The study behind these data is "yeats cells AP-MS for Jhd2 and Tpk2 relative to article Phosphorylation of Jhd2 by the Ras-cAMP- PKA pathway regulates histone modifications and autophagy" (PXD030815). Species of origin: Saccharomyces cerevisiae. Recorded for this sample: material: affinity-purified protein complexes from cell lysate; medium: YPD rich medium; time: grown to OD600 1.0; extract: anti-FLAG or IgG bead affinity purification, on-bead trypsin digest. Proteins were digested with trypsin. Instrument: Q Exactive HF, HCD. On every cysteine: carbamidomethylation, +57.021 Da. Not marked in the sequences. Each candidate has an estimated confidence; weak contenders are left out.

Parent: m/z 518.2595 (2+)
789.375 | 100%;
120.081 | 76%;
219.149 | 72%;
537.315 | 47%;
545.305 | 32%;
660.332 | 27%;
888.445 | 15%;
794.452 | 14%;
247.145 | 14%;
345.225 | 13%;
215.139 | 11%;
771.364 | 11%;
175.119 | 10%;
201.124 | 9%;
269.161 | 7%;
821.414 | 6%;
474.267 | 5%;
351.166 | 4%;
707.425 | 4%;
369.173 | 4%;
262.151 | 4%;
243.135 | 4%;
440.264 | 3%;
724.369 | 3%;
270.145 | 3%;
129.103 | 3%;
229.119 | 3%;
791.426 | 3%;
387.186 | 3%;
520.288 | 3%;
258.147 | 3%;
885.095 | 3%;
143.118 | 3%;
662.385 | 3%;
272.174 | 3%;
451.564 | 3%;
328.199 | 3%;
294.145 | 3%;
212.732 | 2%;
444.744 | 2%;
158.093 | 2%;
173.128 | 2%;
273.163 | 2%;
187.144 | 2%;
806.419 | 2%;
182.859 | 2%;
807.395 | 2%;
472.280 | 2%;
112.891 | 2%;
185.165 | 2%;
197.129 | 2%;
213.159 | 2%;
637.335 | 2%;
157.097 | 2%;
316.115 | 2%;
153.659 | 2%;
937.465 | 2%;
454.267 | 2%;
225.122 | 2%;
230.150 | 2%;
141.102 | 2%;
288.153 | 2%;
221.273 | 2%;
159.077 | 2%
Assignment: FVEDAEGLR, 0.99
Chemical formula: C45H70N12O16 | Precursor mass error: +1.1 ppm | Share of listed intensity explained: 67% | Backbone bonds with an ion: 7 of 8 | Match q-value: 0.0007 | Organism: Saccharomyces cerevisiae | Observed mass: 1034.504 Da | Termini: one end was not made by the enzyme
Peak assignments:
imm. F 120.08
y1-NH3 158.09
y1 175.12
internal VE-CO 201.12
a2 219.15
internal VE 229.12
b2 247.15
internal EDA 316.12
y3-NH3 328.20
y3 345.23
y4 474.27
y5 545.31
y6 660.33
y7-H2O 771.36
y7 789.38
y8 888.45